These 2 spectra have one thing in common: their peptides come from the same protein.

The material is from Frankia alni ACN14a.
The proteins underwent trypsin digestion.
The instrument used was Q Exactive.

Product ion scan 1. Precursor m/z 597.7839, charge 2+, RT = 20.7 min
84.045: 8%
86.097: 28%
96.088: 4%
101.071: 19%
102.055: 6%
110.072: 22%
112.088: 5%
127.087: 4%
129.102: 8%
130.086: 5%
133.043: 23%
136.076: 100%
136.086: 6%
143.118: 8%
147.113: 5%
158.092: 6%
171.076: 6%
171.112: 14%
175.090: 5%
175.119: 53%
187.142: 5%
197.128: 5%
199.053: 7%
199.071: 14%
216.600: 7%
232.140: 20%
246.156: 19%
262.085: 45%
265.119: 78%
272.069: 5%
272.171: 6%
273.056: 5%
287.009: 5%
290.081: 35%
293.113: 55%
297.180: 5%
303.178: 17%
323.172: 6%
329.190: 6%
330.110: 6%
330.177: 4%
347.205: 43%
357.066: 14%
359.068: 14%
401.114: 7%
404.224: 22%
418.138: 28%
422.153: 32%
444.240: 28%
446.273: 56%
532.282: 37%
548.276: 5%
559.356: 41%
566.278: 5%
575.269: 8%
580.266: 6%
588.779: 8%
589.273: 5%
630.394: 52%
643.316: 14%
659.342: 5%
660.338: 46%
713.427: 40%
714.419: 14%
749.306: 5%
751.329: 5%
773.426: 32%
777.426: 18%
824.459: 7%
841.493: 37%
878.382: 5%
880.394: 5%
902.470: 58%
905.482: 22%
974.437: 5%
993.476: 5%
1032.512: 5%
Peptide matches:
- C[+57.0215]EQM[+15.9949]AIVTAR - 99%
What each peak is: y1 (175.12); y2 (246.16); y3 (347.21); y4 (446.27); y5 (559.36); y6 (630.39); y7 (777.43); y8 (905.48); b2 (290.08); b3 (418.14); b6 (749.31); y1-NH3 (158.09); y3-H2O (329.19); y3-NH3 (330.18); y7-CH4SO (713.43); y8-CH4SO (841.49); y8-H2O²⁺ (444.24); b2-H2O (272.07); b3-NH3 (401.11); a1 (133.04); a2 (262.09); precursor-H2O²⁺ (588.78); precursor-NH3²⁺ (589.27); imm E-H2O (84.05); imm L/I (86.10); imm Q (101.07); imm E (102.06); imm R-NH3 (112.09)

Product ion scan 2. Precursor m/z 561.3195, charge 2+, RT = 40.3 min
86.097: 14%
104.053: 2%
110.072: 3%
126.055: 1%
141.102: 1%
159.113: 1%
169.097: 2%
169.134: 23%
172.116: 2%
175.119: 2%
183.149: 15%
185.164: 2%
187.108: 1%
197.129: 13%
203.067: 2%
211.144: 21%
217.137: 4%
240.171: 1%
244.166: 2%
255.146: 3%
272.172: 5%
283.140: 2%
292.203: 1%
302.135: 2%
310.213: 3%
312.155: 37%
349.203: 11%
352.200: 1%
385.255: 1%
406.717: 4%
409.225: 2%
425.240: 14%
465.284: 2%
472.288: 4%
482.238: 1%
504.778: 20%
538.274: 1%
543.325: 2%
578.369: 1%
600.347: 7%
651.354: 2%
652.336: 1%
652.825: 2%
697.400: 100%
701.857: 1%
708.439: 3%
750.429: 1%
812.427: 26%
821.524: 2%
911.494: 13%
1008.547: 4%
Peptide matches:
- LPVDPGASLPR - 99%
What each peak is: y1 (175.12); y2 (272.17); y3 (385.26); y4 (472.29); y5 (543.33); y6 (600.35); y7 (697.40); y7²⁺ (349.20); y8 (812.43); y8²⁺ (406.72); y9 (911.49); y10 (1008.55); y10²⁺ (504.78); b2 (211.14); b3 (310.21); b4 (425.24); y2-NH3 (255.15); b3-H2O (292.20); a2 (183.15); internal-PV-CO (169.13); internal-PV (197.13); internal-PVD (312.16); imm L/I (86.10)

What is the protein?
3-oxoacyl-[acyl-carrier-protein] synthase 1 (Beta-ketoacyl-ACP synthase 1) (KAS 1) (fabF, Q0RJL7).

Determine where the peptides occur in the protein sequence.
LPVDPGASLPR (41-51), CEQMAIVTAR (60-69).

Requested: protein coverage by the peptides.
21 of 391 residues; coverage 5%.